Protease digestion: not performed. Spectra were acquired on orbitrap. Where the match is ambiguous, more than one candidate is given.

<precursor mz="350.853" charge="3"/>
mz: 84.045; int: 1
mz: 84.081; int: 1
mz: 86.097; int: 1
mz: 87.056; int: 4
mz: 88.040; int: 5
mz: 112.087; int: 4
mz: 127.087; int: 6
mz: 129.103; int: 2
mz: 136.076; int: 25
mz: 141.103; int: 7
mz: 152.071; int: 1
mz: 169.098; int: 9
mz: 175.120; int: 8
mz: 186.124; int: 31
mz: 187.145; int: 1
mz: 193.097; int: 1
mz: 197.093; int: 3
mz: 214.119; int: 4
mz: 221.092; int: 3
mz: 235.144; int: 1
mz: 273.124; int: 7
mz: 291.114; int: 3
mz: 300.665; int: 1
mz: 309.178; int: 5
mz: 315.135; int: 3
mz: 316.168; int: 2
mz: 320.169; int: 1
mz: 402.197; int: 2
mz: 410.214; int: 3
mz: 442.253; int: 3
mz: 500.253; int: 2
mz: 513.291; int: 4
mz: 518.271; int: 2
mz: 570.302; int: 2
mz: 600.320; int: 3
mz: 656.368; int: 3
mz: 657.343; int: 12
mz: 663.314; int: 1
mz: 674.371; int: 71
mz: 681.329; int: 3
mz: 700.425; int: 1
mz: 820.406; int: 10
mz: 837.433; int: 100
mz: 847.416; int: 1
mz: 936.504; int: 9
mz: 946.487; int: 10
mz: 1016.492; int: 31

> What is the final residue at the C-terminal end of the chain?
Arginine (R)

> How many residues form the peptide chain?
Peptide length = 9 residues.

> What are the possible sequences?
1) NVYGSAQRR | 0.99

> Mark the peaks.
84.05 [immonium Q-NH3]; 87.06 [a1]; 112.09 [immonium R-NH3]; 136.08 [immonium Y]; 175.12 [y1]; 186.12 [a2]; 193.10 [int. YG-CO]; 197.09 [b2-NH3]; 214.12 [b2]; 221.09 [int. YG]; 300.67 [y5-NH3^2+]; 309.18 [y5^2+]; 410.21 [y7-H2O^2+]; 442.25 [y3-NH3]; 513.29 [y4-NH3]; 600.32 [y5-NH3]; 657.34 [y6-NH3]; 674.37 [y6]; 820.41 [y7-NH3]; 837.43 [y7]; 936.50 [y8]

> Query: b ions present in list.
b2.

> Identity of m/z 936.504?
The ion observed at m/z 936.504 is y8. It represents the last 8 residues (VYGSAQRR), charge 1+.